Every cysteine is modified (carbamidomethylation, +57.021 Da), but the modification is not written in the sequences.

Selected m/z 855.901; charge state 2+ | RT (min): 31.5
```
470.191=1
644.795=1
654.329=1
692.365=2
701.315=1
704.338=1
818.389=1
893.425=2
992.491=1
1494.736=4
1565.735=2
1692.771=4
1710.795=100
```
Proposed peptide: unidentified
Observed mass: 1709.787 Da

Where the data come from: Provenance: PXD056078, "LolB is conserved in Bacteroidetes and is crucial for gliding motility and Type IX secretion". The sample was obtained from Flavobacterium johnsoniae. The protease used was trypsin. Instrument = timsTOF Pro.